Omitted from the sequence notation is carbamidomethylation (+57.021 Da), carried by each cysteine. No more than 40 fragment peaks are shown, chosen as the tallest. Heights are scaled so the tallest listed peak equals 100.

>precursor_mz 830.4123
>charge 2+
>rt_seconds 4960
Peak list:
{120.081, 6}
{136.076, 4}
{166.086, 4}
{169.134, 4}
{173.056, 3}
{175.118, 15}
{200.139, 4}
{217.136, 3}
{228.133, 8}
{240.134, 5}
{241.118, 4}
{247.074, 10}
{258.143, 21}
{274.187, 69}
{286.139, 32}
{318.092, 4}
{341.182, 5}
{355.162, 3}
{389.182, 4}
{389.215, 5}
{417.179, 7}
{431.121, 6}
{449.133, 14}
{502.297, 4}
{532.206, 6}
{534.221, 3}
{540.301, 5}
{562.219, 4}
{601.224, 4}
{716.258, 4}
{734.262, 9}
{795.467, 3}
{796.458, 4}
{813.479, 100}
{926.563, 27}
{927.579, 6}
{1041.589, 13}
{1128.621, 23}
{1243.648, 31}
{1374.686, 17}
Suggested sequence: N[+0.9840]GIMDSDIPTLLDVR [very high]
Mods: deamidation on N1 | Share of listed intensity explained: 86% | Bonds covered: 11 of 14
Matched peaks: b(2) at 173.056, y(1) at 175.118, int MD at 247.074, a(3) at 258.143, y(2) at 274.187, b(3) at 286.139, int DSD at 318.092, a(4) at 389.182, y(3) at 389.215, b(4) at 417.179, int MDSD at 449.133, y(4) at 502.297, b(5) at 532.206, int PTLLD at 540.301, b(6)-H2O at 601.224, b(7)-H2O at 716.258, b(7) at 734.262, y(7)-H2O at 795.467, y(7)-NH3 at 796.458, y(7) at 813.479, y(8) at 926.563, y(9) at 1041.589, y(10) at 1128.621, y(11) at 1243.648, y(12) at 1374.686

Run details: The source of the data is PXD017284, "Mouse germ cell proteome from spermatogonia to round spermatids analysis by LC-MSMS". Organism: Mus musculus. Sample details: material: male germ cells; fraction: fraction 2. Proteins were digested with trypsin. Run on Q Exactive HF, fragmented with HCD.